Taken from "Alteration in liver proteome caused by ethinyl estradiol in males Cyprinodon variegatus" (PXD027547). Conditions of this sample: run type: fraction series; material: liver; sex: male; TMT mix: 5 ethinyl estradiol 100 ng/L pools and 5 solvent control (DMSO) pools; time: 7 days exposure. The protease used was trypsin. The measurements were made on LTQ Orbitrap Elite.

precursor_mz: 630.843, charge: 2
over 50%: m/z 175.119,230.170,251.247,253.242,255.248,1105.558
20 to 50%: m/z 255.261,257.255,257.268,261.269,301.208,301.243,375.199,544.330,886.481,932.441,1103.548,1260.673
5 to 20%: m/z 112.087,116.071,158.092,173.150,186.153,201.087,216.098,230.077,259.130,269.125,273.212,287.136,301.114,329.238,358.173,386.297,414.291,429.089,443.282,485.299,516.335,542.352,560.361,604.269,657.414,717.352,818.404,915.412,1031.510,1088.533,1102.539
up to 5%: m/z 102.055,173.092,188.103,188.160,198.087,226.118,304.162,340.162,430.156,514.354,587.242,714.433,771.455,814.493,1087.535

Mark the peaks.
175.119 y1 +R
304.162 y2 +E
375.199 y3 +A
604.269 y6 +GGD
717.352 y7 +L
818.404 y8 +T
932.441 y9 +N
329.238 b1 +(+229.16)-V
443.282 b2 +N
544.330 b3 +T
657.414 b4 +L
714.433 b5 +G
771.455 b6 +G
886.481 b7 +D
158.092 y1-NH3
287.136 y2-NH3
358.173 y3-NH3
587.242 y6-NH3
915.412 y9-NH3
301.243 a1
516.335 a3
1260.673 precursor
230.077 GGD internal
301.114 GGDA internal
102.055 imm. E
112.087 imm. R-NH3
230.170 tag ion

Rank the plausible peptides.
(+229.16)-VNTLGGDAER
ID confidence: 0.99